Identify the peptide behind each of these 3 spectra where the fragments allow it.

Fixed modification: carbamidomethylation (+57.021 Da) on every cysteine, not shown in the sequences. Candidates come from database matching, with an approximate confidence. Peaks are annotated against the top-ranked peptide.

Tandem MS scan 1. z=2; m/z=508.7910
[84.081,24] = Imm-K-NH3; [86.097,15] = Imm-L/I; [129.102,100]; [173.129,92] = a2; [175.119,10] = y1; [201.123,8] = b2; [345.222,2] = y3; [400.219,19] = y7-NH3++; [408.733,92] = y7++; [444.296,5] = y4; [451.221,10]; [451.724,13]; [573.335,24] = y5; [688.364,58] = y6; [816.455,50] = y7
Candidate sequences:
1. SIKDEVVAR - confident, 99%
Elemental formula: C43H77N13O15 | Explained intensity: 76% | Backbone bonds with an ion: 6 of 8 | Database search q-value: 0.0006

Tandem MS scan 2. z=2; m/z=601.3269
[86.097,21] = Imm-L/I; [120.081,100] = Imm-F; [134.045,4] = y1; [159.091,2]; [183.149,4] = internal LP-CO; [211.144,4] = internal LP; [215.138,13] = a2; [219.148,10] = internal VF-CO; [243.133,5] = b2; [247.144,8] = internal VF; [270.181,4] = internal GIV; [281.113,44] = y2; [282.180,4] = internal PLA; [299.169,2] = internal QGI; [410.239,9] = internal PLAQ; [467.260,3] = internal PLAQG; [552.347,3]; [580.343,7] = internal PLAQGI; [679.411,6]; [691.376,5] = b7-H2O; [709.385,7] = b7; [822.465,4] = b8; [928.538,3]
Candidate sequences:
1. ELPLAQGIVFD - confident, 99%
Elemental formula: C56H88N12O17 | Explained intensity: 94% | Backbone bonds with an ion: 5 of 10 | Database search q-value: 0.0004

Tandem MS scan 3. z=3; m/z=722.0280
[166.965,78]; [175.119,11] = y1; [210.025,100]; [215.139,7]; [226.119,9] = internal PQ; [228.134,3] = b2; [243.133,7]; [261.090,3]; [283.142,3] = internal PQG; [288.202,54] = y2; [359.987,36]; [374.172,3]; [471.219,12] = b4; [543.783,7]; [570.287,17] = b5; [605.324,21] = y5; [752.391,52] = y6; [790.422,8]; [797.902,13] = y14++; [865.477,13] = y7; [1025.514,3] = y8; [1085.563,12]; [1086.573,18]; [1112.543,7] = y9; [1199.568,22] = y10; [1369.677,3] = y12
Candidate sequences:
1. LNNEVPQGLSSCIFTTDIR - tentative, 50%
2. LNNEVPQGLSSCIFTTDLR - tentative, 50%
These differ only by I and L, which have the same mass.

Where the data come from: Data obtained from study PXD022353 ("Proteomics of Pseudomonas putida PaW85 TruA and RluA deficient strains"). The sample derives from Pseudomonas putida KT2440. The digesting enzyme was trypsin. Spectra were acquired on LTQ Orbitrap XL.